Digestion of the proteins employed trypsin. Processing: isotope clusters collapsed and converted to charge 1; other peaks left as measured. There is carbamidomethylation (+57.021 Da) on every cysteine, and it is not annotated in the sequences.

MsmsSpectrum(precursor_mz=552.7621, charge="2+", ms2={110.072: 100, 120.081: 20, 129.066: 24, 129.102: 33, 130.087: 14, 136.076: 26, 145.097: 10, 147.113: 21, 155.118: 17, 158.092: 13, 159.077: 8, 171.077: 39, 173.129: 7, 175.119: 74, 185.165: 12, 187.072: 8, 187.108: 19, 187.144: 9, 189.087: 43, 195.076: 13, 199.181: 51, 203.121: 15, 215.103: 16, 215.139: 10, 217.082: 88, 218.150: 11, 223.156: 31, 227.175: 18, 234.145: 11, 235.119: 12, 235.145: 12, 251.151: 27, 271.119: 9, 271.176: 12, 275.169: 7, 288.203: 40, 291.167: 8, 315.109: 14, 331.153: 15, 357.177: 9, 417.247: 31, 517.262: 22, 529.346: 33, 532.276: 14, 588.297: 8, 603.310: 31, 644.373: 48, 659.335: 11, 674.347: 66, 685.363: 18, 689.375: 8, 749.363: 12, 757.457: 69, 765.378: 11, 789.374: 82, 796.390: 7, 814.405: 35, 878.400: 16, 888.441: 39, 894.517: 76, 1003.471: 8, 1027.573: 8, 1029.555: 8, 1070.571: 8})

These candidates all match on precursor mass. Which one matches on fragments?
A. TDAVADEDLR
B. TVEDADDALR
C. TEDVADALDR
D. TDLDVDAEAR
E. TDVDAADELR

E
Compare the matched b and y ions: 6 for A, 3 for B, 2 for C, 4 for D and 10 for E.

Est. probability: 99%
Peak labels: y1-NH3 (158.092); y1 (175.119); a2 (189.087); b2 (217.082); y2-NH3 (271.176); y2 (288.203); int(VDAA) (357.177); y3 (417.247); y4 (532.276); y5 (603.310); y6 (674.347); y7 (789.374); y8 (888.441); y9 (1003.471)